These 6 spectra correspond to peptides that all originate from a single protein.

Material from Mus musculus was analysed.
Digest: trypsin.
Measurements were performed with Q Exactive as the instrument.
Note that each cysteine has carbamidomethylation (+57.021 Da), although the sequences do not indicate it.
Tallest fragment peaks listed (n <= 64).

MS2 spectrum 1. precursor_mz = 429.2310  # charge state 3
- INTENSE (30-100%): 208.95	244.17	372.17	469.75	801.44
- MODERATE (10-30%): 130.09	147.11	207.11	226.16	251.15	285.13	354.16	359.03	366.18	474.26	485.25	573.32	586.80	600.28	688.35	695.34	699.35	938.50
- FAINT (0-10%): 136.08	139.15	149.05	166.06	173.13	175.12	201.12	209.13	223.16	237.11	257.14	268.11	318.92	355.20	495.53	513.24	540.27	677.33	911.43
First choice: LSFHLDVTEPK (0.99)
Fragment assignments:
y2	244.17
y8^2	469.75
y7	801.44
internal SFH	372.17
y6	688.35
internal SFH-H2O	354.16
y2-H2O	226.16
internal FH	285.13
b4	485.25
y1	147.11
y5	573.32
internal HL	251.15
internal HLD	366.18
y8	938.50
y4	474.26
y10^2	586.80
y1-NH3	130.09
internal FH-CO	257.14
y3-H2O	355.20
internal HL-CO	223.16
internal FHLD	513.24
a2	173.13
b2	201.12

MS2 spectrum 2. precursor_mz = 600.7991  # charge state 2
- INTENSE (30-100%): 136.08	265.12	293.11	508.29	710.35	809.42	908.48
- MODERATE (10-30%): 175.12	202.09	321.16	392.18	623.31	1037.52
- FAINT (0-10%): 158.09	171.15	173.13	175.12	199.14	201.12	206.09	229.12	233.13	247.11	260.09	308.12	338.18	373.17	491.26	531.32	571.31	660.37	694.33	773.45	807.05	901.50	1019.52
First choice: YEVVSDGLYR (0.99)
Fragment assignments:
b2	293.11
y6	710.35
a2	265.12
y7	809.42
immonium Y	136.08
y8	908.48
y4	508.29
b3	392.18
y1	175.12
y9	1037.52
y2-NH3	321.16
y5	623.31
internal VV-CO	171.15
internal EV-CO	201.12
y9-H2O	1019.52
y2	338.18
internal SDGL	373.17
internal SDG	260.09
internal EV	229.12
y4-NH3	491.26
internal VV	199.14
y1-NH3	158.09

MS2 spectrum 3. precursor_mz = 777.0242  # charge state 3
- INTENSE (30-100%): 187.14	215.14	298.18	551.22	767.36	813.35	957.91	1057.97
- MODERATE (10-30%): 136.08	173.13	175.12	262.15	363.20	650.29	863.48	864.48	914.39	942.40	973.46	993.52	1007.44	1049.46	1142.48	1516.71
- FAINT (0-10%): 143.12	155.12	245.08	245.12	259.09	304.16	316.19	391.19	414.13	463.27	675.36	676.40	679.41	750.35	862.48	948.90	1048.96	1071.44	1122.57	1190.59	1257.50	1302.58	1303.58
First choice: TLTVSGLREDDAEEYVCESR (0.99)
Fragment assignments:
y18^2	1057.97
a2	187.14
y16^2	957.91
y4	551.22
y6	813.35
b2	215.14
b3-H2O	298.18
y17^2	1007.44
y2	262.15
y5	650.29
y7	942.40
y9	1142.48
immonium Y	136.08
y18-NH3^2	1049.46
y15^2	914.39
y1	175.12
b14	1516.71
y16-H2O^2	948.90
y8	1071.44
y18-H2O^2	1048.96
y10	1257.50
y3	391.19
b3	316.19
b14-NH3^2	750.35
y2-NH3	245.12
internal ED	245.08
internal EE	259.09

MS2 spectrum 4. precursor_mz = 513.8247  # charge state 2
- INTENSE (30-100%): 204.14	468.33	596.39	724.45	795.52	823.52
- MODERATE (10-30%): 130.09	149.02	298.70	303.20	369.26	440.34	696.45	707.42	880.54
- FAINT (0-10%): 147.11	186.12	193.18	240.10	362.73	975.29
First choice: RLVVQQVGK (0.99)
Fragment assignments:
b6	724.45
y2	204.14
b5	596.39
a7	795.52
b4	468.33
b7	823.52
b8	880.54
a6	696.45
b3	369.26
y3	303.20
y1-NH3	130.09
b6-NH3	707.42
a4	440.34
b5^2	298.70
b6^2	362.73
y2-H2O	186.12
y1	147.11

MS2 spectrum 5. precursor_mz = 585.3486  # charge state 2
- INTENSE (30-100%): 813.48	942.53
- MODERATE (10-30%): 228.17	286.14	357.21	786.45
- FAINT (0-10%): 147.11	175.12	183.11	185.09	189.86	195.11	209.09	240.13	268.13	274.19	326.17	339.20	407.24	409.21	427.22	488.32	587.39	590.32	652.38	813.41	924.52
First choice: VKEPEVTIVR (0.99)
Fragment assignments:
y7	813.48
y8	942.53
b3	357.21
b2	228.17
y7^2	407.24
y1	175.12
y8-H2O	924.52
b3-H2O	339.20
y5	587.39
internal PEV	326.17
internal PEVT	427.22
y4	488.32
y2	274.19

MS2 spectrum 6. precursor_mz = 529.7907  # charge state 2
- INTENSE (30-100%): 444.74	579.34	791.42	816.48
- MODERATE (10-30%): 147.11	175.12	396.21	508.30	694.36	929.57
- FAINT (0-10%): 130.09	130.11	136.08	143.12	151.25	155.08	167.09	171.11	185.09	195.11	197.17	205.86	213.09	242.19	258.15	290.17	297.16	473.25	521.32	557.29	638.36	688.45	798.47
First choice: LGPPDAPHVR (0.99)
Fragment assignments:
y7	791.42
y8^2	444.74
y5	579.34
y7^2	396.21
y6	694.36
y4	508.30
y1	175.12
internal GP	155.08
internal PD	213.09
y9^2	473.25
internal PD-CO	185.09
a2	143.12
y5^2	290.17
internal PP	195.11
b2	171.11

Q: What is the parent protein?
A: Obscurin (Obscn, A2AAJ9).